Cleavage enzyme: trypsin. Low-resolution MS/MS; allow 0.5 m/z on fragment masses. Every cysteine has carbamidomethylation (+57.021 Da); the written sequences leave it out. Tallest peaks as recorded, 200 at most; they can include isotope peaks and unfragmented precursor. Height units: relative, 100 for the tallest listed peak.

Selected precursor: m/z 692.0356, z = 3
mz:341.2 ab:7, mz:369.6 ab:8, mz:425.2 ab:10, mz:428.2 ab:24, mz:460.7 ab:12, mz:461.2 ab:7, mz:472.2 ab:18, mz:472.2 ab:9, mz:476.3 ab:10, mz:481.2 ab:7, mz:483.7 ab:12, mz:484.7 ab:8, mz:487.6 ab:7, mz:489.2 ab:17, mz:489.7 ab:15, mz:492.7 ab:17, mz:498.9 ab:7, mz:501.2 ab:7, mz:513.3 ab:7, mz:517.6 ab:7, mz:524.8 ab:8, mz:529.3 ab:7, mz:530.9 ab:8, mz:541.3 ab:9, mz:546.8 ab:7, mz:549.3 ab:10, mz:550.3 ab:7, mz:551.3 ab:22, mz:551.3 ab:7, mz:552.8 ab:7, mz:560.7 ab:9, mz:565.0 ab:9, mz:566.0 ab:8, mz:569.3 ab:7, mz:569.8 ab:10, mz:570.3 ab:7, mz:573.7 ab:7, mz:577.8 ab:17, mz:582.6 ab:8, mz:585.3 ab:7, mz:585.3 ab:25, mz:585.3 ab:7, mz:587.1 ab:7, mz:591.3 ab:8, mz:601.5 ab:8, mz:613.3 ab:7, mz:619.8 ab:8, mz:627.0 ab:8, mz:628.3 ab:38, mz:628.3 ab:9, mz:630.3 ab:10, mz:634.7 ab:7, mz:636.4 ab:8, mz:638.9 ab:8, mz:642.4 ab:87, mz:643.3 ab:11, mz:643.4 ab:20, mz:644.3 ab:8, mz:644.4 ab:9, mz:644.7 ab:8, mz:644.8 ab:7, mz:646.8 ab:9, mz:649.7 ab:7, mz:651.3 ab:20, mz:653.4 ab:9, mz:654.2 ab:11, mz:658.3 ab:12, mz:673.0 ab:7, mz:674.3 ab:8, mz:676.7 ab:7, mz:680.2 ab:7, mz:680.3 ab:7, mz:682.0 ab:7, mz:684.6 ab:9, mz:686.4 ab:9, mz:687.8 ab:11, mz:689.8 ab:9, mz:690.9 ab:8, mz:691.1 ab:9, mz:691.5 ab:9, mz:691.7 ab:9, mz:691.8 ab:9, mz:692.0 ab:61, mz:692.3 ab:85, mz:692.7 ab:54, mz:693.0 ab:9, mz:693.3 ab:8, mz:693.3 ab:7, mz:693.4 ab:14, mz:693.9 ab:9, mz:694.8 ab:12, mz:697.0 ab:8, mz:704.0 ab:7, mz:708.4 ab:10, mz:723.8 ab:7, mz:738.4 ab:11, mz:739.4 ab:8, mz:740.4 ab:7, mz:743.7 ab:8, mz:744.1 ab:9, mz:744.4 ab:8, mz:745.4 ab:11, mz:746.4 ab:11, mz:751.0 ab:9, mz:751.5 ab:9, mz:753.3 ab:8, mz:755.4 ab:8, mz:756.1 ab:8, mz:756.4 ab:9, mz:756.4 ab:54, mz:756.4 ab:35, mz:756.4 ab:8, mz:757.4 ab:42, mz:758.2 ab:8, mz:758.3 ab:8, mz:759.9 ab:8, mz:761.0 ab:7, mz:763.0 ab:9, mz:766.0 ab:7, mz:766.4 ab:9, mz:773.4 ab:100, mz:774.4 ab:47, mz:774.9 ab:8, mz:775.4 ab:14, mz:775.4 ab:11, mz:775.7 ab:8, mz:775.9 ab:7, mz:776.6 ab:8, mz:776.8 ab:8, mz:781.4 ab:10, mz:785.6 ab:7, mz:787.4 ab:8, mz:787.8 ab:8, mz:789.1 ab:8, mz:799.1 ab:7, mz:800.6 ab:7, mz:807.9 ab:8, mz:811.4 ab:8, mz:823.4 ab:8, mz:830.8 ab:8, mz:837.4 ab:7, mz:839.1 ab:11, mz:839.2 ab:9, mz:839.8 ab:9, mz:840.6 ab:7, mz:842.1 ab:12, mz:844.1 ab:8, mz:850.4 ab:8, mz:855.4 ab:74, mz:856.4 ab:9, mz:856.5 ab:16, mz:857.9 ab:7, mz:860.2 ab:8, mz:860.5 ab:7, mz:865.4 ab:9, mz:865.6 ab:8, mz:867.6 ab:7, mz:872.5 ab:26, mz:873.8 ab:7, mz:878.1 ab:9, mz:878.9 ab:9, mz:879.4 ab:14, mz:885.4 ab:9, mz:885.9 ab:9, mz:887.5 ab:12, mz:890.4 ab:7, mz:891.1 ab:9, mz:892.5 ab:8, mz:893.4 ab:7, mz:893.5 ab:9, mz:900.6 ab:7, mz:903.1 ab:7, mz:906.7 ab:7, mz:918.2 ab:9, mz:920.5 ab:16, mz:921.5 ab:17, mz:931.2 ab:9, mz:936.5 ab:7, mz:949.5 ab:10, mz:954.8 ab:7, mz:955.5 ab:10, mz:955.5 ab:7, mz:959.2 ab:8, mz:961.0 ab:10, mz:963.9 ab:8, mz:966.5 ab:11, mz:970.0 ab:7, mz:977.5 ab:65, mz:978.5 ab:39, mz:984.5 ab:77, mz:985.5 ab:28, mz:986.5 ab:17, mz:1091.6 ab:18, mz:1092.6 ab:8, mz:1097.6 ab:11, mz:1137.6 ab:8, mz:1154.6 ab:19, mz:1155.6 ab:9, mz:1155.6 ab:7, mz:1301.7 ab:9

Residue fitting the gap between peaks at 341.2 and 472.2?
Observed 131.0, residue mass 131.0, matched to methionine (M).

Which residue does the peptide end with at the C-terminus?
Lysine, written K.

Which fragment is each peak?
y5 (541.3), y6 (628.3), y7 (756.4), y8 (855.4), y9 (984.5), y9^2 (492.7), y10 (1097.6), y10^2 (549.3), y11 (1154.6), y11^2 (577.8), y12 (1301.7), b3 (341.2), b4 (472.2), b5 (585.3), b6 (642.4), b7 (773.4), b8 (920.5), b9 (977.5), b9^2 (489.2), b16^2 (885.4), y7-H2O (738.4), y8-H2O (837.4), b7-H2O (755.4), y14^2 or a7 (745.4), b6+i (643.3), b7+i (774.4), y8+i (856.4), b9+i (978.5), y9+i (985.5), y11+i (1155.6)

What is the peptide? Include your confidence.
RLAMIGMFGLEVQSHVTGK
Match confidence: 0.99
Alternatives: none found